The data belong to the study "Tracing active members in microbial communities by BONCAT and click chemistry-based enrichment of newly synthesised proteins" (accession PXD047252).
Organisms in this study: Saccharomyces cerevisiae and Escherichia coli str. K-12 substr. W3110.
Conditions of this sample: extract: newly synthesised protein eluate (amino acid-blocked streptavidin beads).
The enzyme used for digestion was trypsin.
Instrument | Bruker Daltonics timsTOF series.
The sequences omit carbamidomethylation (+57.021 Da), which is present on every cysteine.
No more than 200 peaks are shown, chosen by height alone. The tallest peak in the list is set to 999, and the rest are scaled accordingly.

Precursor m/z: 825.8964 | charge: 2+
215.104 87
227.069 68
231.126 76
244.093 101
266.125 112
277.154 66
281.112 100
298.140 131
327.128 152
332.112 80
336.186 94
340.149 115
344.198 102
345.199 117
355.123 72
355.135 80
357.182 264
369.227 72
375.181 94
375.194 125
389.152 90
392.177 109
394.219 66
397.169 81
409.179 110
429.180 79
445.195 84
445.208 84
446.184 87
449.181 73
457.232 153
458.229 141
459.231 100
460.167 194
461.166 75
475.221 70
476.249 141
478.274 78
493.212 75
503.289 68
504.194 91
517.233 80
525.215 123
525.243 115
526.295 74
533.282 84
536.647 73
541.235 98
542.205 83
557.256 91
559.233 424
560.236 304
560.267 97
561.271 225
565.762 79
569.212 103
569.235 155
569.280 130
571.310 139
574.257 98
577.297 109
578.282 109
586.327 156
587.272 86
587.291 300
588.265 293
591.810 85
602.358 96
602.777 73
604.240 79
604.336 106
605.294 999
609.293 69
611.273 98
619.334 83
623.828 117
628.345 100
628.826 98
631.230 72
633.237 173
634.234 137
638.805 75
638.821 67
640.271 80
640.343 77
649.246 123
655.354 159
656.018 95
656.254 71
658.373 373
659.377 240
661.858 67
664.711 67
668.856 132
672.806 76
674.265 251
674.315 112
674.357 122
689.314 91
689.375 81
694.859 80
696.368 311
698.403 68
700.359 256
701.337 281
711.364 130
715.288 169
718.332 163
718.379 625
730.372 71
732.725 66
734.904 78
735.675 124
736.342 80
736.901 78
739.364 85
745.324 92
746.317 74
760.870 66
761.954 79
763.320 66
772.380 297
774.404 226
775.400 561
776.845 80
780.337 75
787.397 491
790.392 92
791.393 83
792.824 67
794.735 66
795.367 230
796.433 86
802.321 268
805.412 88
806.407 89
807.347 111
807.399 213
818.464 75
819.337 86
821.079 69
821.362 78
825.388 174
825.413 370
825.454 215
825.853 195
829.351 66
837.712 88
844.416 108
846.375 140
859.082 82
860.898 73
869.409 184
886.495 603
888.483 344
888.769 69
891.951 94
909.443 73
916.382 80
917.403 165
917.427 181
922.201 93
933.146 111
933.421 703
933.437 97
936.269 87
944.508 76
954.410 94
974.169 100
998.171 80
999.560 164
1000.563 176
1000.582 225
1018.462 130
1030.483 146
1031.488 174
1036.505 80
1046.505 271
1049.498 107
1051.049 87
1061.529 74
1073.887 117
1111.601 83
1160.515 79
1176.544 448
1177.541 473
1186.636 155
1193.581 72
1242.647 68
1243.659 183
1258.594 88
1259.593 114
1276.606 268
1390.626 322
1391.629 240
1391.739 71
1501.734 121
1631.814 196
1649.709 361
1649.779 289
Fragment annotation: 332.112 internal SED, 340.149 b3-NH3, 357.182 b3, 375.181 y3, 445.195 internal LSED, 457.232 y4-NH3, 458.229 b4, 460.167 internal SEDQ, 461.166 internal SEDQ iso1, 476.249 internal NTFL, 577.297 a5, 587.291 b5-H2O, 588.265 b5-NH3, 605.294 b5, 700.359 b6-H2O, 718.379 b6, 787.397 b7-H2O, 805.412 b7, 829.351 y7-NH3, 846.375 y7, 916.382 y8-NH3, 917.427 b8-NH3, 933.421 y8, 1031.488 b9-H2O, 1046.505 y9, 1049.498 b9, 1160.515 b10-NH3, 1176.544 y10-NH3, 1177.541 b10, 1193.581 y10, 1258.594 b11-H2O, 1259.593 b11-NH3, 1276.606 b11, 1390.626 y12-H2O, 1391.629 y12-H2O iso1
What it could be:
1. IENTFLSEDQVDQL, 99%
PTMs: none
Chemical formula: C71H111N17O28
Calculated monoisotopic mass: 1649.7784 Da
Mass error: -0.1 ppm
Intensity explained: 29%
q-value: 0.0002
From protein: Aspartate carbamoyltransferase regulatory chain (pyrI, P0A7F5)
Organism: Escherichia coli
Specificity: one end was not made by the enzyme
Stretches of unproven order: I1-N3, E8-D9, D12-L14